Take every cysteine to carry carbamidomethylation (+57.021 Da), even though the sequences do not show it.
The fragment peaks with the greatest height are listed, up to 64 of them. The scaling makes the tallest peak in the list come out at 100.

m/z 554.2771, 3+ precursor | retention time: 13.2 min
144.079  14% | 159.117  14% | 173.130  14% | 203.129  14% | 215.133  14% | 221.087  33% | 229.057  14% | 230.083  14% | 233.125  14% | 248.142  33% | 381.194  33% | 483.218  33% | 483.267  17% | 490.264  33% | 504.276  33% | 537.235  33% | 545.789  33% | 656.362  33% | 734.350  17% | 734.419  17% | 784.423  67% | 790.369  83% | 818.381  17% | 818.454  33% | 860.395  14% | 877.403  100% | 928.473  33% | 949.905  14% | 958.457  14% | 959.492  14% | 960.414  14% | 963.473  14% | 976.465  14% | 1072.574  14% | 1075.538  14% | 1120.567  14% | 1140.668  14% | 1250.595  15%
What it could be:
  AGSENILVSGGDGGTGAAK, probability 90%
PTMs: none; Calculated monoisotopic mass: 1659.8064 Da; Precursor error: +1.9 ppm; Explained intensity: 36%; Bond coverage: 5 of 18; Observed mass: 1659.809 Da; Stretches of unproven order: A1-L7, G11-G13, G14-K19
Interpreted peaks:
y6 504.276
b8 784.423
y10 790.369
y11 877.403
b10 928.473
y12-H2O 958.457
y12 976.465

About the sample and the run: Digestion enzyme: trypsin. For these measurements the instrument was TripleTOF 6600+.